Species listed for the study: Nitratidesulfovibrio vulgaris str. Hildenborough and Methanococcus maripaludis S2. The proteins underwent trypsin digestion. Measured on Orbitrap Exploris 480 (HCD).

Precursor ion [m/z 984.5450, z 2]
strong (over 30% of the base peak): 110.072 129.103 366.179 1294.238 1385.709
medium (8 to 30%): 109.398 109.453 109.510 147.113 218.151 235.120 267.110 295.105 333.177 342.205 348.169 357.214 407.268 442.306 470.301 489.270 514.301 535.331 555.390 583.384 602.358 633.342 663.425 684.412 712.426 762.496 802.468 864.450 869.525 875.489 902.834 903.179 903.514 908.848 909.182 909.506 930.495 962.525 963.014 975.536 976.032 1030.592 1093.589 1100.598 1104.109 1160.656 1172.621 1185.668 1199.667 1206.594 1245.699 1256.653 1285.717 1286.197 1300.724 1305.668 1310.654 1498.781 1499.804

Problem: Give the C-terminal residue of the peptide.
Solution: Lysine, i.e. K.

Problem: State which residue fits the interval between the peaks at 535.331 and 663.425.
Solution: Spacing 128.094 -> lysine (K), residue mass 128.095.

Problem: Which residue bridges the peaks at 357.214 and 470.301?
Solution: Gap of 113.087 observed, consistent with residue mass 113.084 for leucine or isoleucine (L/I).

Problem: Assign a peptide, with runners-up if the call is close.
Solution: KIDLIEYSEDVKQFIK
P(correct): 99%

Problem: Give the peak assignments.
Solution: 147.113: y1 | 407.268: y3 | 535.331: y4 | 663.425: y5 | 762.496: y6 | 1093.589: y9 | 1256.653: y10 | 1385.709: y11 | 1498.781: y12 | 357.214: b3 | 470.301: b4 | 583.384: b5 | 712.426: b6 | 875.489: b7 | 962.525: b8 | 1206.594: b10 | 1305.668: b11 | 129.103: y1-18 | 442.306: a4 | 555.390: a5 | 975.536: prec-18^2+ | 976.032: prec-17^2+ | 342.205: int(IDL)
Further peaks fit a co-eluting peptide: VEHPAVLSLAQHLEKNGVEVSLLGVDAK, 3+, precursor 984.88. Ions: 218.151: y2 | 333.177: y3 | 366.179: b3 | 489.270: y5 | 602.358: y6 | 633.342: b6 | 802.468: y8 | 1300.724: y13